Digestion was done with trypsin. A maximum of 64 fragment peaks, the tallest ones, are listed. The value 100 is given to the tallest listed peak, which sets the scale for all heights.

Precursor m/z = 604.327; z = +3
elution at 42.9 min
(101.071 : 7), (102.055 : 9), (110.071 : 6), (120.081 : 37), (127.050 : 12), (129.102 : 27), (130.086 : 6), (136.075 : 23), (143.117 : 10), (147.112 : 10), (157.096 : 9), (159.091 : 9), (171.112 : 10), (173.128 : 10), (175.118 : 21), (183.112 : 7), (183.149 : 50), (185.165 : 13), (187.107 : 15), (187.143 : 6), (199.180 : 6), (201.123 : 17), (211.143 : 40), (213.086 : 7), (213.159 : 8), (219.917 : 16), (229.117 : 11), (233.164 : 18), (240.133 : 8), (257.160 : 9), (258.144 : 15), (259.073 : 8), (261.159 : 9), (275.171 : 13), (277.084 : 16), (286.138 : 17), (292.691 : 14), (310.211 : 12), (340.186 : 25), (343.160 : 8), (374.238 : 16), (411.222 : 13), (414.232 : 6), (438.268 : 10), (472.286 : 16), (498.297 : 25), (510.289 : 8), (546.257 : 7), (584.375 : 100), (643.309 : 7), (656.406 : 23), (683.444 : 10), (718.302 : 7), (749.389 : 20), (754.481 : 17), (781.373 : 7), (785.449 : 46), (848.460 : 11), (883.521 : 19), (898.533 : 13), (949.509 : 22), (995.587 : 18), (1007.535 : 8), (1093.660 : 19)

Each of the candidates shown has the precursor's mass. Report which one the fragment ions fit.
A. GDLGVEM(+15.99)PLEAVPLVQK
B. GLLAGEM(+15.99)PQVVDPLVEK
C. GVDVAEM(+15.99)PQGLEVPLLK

Option A. Ion matches (b and y): 12 for A, 3 for B and 5 for C.

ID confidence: secure
Peak annotations:
- 101.071: imm Q
- 102.055: imm E
- 129.102: y1-H2O
- 130.086: y1-NH3
- 147.112: y1
- 257.160: y2-H2O
- 258.144: a3
- 275.171: y2
- 286.138: b3
- 292.691: y5^2
- 310.211: int VPL
- 340.186: int PLE
- 343.160: b4
- 374.238: y3
- 411.222: int PLEA
- 438.268: int PLVQ
- 510.289: int PLEAV
- 584.375: y5
- 683.444: y6
- 718.302: b7
- 754.481: y7
- 883.521: y8
- 1093.660: y10